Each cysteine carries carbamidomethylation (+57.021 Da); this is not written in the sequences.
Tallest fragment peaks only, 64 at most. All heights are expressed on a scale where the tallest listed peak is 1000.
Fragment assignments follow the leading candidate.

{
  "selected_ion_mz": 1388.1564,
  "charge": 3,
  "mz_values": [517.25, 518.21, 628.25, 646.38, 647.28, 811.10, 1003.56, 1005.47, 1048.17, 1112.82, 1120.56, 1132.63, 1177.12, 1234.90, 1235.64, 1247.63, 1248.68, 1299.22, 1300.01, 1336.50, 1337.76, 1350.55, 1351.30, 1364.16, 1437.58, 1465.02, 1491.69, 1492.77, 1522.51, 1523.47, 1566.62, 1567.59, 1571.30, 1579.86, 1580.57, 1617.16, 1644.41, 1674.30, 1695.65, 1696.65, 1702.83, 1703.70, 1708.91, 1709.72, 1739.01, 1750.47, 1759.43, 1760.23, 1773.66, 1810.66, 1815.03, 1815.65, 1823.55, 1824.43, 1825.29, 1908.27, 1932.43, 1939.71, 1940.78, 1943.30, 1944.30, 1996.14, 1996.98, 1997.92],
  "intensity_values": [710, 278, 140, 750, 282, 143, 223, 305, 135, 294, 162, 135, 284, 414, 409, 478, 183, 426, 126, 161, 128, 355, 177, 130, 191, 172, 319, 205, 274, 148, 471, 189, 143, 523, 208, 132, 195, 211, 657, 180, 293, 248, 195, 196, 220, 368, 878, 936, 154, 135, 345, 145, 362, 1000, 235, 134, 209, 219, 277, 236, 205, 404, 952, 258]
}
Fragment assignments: 517.25 y5 | 518.21 y5 iso1 | 646.38 y6 | 647.28 y6 iso1 | 811.10 y14(2+) | 1003.56 y9 | 1005.47 b8 | 1048.17 y18(2+) | 1112.82 y19(2+) | 1120.56 b9 | 1132.63 y10 | 1177.12 y20(2+) | 1234.90 y21(2+) | 1235.64 b10 | 1247.63 y11 | 1248.68 y11 iso1 | 1299.22 y22(2+) | 1336.50 b22(2+) | 1350.55 b11 | 1437.58 b12 | 1465.02 y25(2+) | 1491.69 y13 | 1492.77 y13 iso1 | 1522.51 y26(2+) | 1566.62 b13 | 1567.59 b13 iso1 | 1579.86 y27(2+) | 1580.57 b26(2+) | 1644.41 y28(2+) | 1695.65 b14 | 1696.65 b14 iso1 | 1702.83 b28(2+) | 1708.91 y29(2+) | 1759.43 b29(2+) | 1810.66 b15 | 1823.55 b30(2+) | 1939.71 b16 | 1940.78 b16 iso1 | 1943.30 b33(2+) | 1996.14 y34(2+)
Peptide: [Carbamyl]-KEDSDEEEDDDSEEDEEDDEDEDEDEDEIEPAAMK [unlikely, 30%]; alternatively K[Carbamyl]EDSDEEEDDDSEEDEEDDEDEDEDEDEIEPAAMK [unlikely, 20%]
The doubt is over which residue is modified.
Neutral mass: 4161.447 Da

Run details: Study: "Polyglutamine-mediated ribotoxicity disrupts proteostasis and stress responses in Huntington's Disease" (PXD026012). Organisms in this study: Homo sapiens and Mus musculus. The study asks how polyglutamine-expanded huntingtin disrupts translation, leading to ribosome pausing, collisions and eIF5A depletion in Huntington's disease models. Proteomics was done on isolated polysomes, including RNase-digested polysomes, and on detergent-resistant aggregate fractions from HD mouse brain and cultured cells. Experimental condition: method: CID, ion trap MS/MS peak list (MaxQuant). Digestion: trypsin. Fragment masses are of low resolution, good to about 0.5 m/z.